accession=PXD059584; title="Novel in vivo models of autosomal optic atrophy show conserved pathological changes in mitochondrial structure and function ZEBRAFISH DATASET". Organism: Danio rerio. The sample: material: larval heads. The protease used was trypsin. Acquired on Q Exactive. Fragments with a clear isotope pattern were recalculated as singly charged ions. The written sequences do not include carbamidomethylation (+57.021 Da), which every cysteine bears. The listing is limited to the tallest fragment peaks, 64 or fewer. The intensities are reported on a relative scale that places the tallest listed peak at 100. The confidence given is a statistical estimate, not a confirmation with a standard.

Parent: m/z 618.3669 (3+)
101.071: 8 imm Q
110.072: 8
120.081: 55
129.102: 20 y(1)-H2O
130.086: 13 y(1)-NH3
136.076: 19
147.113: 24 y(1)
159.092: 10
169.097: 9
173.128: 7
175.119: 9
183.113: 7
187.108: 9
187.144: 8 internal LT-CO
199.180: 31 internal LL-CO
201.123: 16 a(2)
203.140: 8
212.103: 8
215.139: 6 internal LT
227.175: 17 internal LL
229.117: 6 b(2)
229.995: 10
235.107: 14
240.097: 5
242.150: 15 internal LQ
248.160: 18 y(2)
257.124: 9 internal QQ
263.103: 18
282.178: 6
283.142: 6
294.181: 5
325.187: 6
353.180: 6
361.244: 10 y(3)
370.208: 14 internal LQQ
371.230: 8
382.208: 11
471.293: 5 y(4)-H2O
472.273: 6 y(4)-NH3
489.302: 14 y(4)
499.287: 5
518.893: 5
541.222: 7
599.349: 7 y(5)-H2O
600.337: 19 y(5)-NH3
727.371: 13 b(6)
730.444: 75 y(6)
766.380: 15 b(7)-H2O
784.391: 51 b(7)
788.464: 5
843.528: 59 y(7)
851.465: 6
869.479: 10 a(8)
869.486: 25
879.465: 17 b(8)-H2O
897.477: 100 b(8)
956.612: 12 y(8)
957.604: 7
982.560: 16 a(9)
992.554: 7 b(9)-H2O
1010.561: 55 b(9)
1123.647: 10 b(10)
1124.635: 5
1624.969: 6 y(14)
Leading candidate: EVIRNDGLLLLQQLTK [very high, 99%]
Elemental formula: C82H145N23O25
Theoretical neutral mass: 1852.0782 Da
Precursor error: +0.4 ppm
Intensity explained: 70%
Backbone bonds with an ion: 10 of 15
From protein: General vesicular transport factor p115 (uso1, Q7ZW40)
Residues: 184-199
Organism: Danio rerio
Measured neutral mass: 1852.079 Da